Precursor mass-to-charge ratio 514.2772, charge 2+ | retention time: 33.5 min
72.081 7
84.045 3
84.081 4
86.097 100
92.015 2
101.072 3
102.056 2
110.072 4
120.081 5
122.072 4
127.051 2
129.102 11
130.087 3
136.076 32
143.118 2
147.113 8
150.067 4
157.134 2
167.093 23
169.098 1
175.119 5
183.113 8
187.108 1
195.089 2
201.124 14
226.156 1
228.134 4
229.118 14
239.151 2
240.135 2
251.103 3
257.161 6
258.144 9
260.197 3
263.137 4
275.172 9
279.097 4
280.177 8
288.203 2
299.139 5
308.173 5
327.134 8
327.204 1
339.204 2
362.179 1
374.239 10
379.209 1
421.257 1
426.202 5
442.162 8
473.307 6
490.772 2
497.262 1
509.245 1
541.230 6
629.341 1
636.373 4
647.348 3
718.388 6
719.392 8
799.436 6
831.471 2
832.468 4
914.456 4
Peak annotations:
- y1 +K, 147.113
- y2 +Q, 275.172
- y3 +V, 374.239
- y4 +V, 473.307
- y5 +Y, 636.373
- y6 +Y, 799.436
- y7 +D, 914.456
- b2 +ID, 229.118
- y1-H2O, 129.102
- y1-NH3, 130.087
- y2-H2O, 257.161
- y2-NH3, 258.144
- a2, 201.124
- int VQ, 228.134
- int DY-CO, 251.103
- int YV, 263.137
- int DY, 279.097
- int YY-CO, 299.139
- int YY, 327.134
- int VVQ, 327.204
- int YYV, 426.202
- int DYY, 442.162
- int DYYV, 541.230
- imm(V), 72.081
- imm(Q-NH3), 84.045
- imm(K-NH3), 84.081
- imm(L/I), 86.097
- imm(Q), 101.072
- imm(Y), 136.076
Best match: IDYYVVQK
Reliability: firm
Runners-up: none close
Molecular formula: C49H74N10O14
Precursor error: +1.2 ppm
Intensity explained: 71%
Bonds covered: 7 of 7
Measured neutral mass: 1026.540 Da
Stretches of unproven order: none

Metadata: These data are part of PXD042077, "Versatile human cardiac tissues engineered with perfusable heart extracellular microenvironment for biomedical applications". This sample is of Sus scrofa domesticus origin. The sample: material: decellularized heart extracellular matrix hydrogel. The enzyme used for digestion was trypsin. The spectra come from Q Exactive HF, and fragmentation was by HCD.